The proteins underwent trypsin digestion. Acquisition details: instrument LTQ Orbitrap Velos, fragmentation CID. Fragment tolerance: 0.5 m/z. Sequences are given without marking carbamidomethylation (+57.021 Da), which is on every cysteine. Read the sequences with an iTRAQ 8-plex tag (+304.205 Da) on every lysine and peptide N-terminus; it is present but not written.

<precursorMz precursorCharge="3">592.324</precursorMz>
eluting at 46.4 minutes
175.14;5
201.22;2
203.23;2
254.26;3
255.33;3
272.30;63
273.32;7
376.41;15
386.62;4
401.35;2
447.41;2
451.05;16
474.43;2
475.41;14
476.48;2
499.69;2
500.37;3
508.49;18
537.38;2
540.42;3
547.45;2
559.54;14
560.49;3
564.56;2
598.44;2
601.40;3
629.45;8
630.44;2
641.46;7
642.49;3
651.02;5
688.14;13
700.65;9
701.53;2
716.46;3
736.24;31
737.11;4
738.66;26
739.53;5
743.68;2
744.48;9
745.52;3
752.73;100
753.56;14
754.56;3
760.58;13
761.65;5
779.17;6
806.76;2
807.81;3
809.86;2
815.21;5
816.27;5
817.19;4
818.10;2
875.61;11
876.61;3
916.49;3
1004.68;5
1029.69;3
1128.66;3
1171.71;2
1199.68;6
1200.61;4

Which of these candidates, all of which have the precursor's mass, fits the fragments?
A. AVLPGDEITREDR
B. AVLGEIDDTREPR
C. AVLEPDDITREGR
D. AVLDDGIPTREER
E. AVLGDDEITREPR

E, sequence AVLGDDEITREPR.

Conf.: 99%
Peak annotations: b11²⁺ at 752.73; y2 at 272.30; y8²⁺ at 508.49; y7²⁺ at 451.05; b1 at 376.41; b8²⁺ at 559.54; b2 at 475.41; b10²⁺ at 688.14; b5 at 760.58; b6 at 875.61; y12²⁺ at 700.65; y5-NH3 at 641.46; y11²⁺ at 651.02; y1 at 175.14; b7 at 1004.68; b5 13C at 761.65; b6 13C at 876.61; y5-NH3 13C at 642.49; y2-H2O at 254.26; y4-NH3 at 540.42; y3 at 401.35; y3²⁺ at 201.22; a2 at 447.41; b2 13C at 476.48